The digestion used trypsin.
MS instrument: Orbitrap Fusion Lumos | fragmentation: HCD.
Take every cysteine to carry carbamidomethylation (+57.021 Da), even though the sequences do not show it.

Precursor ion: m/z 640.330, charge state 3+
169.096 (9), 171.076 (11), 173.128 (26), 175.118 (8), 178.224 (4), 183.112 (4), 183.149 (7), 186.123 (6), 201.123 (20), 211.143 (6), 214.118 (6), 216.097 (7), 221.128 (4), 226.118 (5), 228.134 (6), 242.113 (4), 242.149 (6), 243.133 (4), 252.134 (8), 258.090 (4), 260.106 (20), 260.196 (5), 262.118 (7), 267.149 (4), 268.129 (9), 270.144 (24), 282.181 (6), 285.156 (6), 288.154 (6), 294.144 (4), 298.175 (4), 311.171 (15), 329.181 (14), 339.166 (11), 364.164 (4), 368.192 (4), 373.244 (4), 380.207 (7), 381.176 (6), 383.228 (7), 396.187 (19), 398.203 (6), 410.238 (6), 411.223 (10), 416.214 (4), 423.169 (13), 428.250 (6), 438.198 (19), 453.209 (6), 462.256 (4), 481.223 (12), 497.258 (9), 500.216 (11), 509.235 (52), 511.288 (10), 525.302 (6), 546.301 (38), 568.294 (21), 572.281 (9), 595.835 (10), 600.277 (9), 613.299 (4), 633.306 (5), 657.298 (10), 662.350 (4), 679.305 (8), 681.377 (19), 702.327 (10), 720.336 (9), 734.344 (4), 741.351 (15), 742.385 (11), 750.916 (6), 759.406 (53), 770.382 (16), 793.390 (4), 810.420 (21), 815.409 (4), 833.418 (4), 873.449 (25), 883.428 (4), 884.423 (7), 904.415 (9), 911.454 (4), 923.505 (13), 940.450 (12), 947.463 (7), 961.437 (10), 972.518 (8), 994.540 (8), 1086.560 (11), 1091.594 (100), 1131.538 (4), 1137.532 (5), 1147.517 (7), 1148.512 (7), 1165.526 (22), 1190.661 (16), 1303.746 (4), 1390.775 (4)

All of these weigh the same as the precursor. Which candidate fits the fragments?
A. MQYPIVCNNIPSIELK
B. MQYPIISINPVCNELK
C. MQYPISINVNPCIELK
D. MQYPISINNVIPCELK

Answer C: MQYPISINVNPCIELK.

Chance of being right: 0.99
Peak annotations: b2 at 260.106 | y2 at 260.196 | y6++ at 380.207 | b3 at 423.169 | b5 at 633.306 | y5 at 662.350 | b6-H2O at 702.327 | b6 at 720.336 | y6-NH3 at 742.385 | y6 at 759.406 | b7-H2O at 815.409 | b7 at 833.418 | y7 at 873.449 | b8 at 947.463 | y8 at 972.518 | y9 at 1086.560